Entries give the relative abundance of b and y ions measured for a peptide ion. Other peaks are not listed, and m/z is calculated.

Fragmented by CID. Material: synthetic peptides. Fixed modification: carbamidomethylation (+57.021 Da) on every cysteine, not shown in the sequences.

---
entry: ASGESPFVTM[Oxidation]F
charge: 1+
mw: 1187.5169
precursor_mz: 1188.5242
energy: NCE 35
mz: [414.169, 513.238, 660.306, 676.294, 757.359, 775.362, 844.391, 876.410, 973.434, 1023.445, 1030.455, 1117.487]
intensity: [30, 30, 10, 70, 1000, 410, 240, 170, 20, 230, 110, 10]
assignment: ["y3", "y4", "y5", "b7", "y6", "b8", "y7", "b9", "y8", "b10", "y9", "y10"]

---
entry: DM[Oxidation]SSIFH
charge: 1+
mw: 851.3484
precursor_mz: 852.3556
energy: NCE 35
mz: [263.070, 303.145, 350.102, 416.229, 437.134, 503.261, 550.218, 590.293, 697.286, 737.329]
intensity: [104, 667, 104, 104, 167, 125, 104, 229, 417, 1000]
assignment: ["b2", "y2", "b3", "y3", "b4", "y4", "b5", "y5", "b6", "y6"]

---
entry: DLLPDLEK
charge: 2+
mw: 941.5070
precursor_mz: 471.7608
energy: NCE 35
mz: [229.118, 301.163, 342.202, 357.705, 601.319, 714.403]
intensity: [430, 10, 410, 60, 1000, 600]
assignment: ["b2", "y5++", "b3", "y6++", "y5", "y6"]

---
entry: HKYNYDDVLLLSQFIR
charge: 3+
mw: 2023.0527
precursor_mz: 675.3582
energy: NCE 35
mz: [288.203, 382.227, 411.182, 429.224, 435.271, 438.769, 468.696, 495.311, 518.230, 543.267, 544.845, 563.330, 574.772, 602.358, 631.314, 650.362, 659.872, 687.856, 706.331, 731.372, 741.404, 763.446, 795.402, 798.425, 821.358, 868.936, 876.530, 879.957, 925.478, 936.385, 989.614, 1035.453, 1088.683, 1148.537]
intensity: [40, 20, 30, 10, 70, 20, 20, 20, 60, 20, 40, 90, 90, 20, 330, 240, 50, 90, 20, 140, 20, 1000, 130, 20, 40, 210, 100, 20, 360, 10, 60, 20, 10, 20]
assignment: ["y2", "y6++", "b6++", "b3", "y3", "y7++", "b7++", "y8++", "b8++", "b4", "y9++", "y4", "b9++", "y10++", "b10++", "y5", "y11++", "b11++", "b5", "b12++", "y12++", "y6", "b13++", "y13++", "b6", "b14++", "y7", "y14++", "b15++", "b7", "y8", "b8", "y9", "b9"]

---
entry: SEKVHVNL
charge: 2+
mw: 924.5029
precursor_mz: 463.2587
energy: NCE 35
mz: [217.082, 246.145, 291.174, 340.690, 345.213, 355.221, 397.711, 419.743, 444.245, 482.272, 581.304, 680.373, 709.436, 794.416]
intensity: [240, 350, 20, 90, 210, 260, 1000, 50, 170, 220, 650, 770, 440, 50]
assignment: ["b2", "y2", "y5++", "b6++", "y3", "y6++", "b7++", "y7++", "b4", "y4", "b5", "b6", "y6", "b7"]